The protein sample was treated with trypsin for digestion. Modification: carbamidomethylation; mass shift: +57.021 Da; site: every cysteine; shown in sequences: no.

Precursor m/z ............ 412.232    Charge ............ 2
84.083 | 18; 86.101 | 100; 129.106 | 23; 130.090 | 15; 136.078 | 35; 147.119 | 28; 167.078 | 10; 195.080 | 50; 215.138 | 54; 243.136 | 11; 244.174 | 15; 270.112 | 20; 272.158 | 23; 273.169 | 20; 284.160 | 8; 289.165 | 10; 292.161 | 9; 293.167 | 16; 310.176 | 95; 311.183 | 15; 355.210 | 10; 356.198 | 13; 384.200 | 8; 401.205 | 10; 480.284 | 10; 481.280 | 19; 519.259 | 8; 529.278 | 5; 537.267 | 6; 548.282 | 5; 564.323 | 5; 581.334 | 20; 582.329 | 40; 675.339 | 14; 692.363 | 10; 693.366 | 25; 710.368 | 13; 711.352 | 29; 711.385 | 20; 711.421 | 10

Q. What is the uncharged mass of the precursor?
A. By the relation M = (m/z − 1.00728) × 2, M is 822.449 Da.

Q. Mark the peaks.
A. y2 (310.176), y4 (480.284), y5 (581.334), y6 (710.368), b2 (243.136), b4 (401.205), y6-18 (692.363), a2 (215.138), imm. Y (136.078)

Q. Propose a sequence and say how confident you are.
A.
1. IETGIYK, probability 0.99

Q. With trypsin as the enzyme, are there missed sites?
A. The peptide contains none.

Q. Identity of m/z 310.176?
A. m/z 310.176 represents y2, namely the last 2 residues (YK), charge 1+.